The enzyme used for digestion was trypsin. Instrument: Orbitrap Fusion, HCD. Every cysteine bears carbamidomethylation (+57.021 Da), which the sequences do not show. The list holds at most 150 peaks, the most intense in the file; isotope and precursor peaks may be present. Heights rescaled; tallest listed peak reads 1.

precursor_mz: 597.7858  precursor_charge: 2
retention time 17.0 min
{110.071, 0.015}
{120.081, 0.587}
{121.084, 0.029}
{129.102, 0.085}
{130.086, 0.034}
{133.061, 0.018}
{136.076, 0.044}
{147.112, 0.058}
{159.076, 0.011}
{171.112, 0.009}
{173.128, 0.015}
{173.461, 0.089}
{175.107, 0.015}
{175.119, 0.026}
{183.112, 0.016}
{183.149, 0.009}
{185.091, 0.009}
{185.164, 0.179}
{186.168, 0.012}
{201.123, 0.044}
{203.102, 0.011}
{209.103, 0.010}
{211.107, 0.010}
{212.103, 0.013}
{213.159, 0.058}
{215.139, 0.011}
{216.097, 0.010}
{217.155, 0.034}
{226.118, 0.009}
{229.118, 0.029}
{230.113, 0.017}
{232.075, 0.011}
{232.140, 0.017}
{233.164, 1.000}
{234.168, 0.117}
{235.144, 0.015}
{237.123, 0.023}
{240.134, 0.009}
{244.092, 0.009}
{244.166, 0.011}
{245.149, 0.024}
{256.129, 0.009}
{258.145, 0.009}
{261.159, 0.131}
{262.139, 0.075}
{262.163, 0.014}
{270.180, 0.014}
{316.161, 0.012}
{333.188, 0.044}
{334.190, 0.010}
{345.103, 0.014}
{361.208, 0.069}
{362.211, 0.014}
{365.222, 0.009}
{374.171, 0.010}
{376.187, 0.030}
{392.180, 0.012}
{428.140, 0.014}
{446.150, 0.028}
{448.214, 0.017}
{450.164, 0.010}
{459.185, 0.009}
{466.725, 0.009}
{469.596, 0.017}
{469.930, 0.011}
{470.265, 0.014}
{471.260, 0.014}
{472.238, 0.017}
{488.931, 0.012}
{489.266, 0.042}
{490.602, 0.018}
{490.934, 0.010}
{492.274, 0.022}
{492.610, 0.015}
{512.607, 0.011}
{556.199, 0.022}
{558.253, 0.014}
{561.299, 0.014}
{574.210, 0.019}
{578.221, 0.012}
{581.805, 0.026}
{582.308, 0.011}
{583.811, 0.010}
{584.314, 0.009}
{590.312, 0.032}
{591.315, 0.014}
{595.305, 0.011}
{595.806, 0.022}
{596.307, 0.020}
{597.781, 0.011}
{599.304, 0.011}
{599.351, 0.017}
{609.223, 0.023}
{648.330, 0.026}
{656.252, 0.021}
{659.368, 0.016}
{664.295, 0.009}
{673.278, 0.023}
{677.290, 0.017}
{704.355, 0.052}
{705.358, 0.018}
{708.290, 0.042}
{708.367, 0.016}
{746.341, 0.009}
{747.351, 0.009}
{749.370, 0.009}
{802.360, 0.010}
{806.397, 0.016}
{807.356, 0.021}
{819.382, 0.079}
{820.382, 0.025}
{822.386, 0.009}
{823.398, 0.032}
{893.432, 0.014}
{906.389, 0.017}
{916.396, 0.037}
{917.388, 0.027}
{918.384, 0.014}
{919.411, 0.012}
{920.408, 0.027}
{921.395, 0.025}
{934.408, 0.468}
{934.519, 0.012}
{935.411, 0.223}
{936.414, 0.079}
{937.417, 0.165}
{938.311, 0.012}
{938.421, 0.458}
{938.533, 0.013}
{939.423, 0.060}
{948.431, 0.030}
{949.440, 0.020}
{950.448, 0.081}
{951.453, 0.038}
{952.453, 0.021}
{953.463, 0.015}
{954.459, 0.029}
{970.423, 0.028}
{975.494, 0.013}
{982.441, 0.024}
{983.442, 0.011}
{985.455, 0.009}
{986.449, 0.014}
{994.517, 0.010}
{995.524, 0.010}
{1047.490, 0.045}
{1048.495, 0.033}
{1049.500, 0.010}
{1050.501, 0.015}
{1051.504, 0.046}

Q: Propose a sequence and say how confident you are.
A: FIDDNTQVDK
Assignment confidence: 0.99

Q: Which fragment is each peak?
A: imm F at 120.081 | imm F M+1 at 121.084 | y(1)-H2O at 129.102 | y(1)-NH3 at 130.086 | y(1) at 147.112 | internal ID-CO at 201.123 | internal TQ-H2O at 212.103 | internal NT at 216.097 | internal ID at 229.118 | internal TQ at 230.113 | a(2) at 233.164 | a(2) M+1 at 234.168 | b(2) at 261.159 | y(2) at 262.139 | b(2) M+1 at 262.163 | internal DDN at 345.103 | y(3) at 361.208 | y(3) M+1 at 362.211 | b(3) at 376.187 | internal DDNT at 446.150 | internal DNTQ at 459.185 | y(4)-NH3 at 472.238 | y(4) at 489.266 | y(5) at 590.312 | y(5) M+1 at 591.315 | precursor++ at 597.781 | y(6) at 704.355 | y(6) M+1 at 705.358 | y(7)-NH3 at 802.360 | y(7) at 819.382 | y(7) M+1 at 820.382 | b(8)-NH3 at 916.396 | y(8)-NH3 at 917.388 | y(8)-NH3 M+1 at 918.384 | y(8) at 934.408 | y(8) M+1 at 935.411 | y(8) M+2 at 936.414 | y(9) at 1047.490 | y(9) M+1 at 1048.495 | y(9) M+2 at 1049.500

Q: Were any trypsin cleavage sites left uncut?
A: Missed cleavages: none.

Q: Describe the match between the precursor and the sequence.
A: Compared with the calculated m/z (597.7855), the error amounts to +0.5 ppm.

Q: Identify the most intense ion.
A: Ion: a(2). m/z: 233.164. Corresponds to the first 2 residues (FI), charge 1+, minus CO.

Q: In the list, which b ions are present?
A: b2 and b3.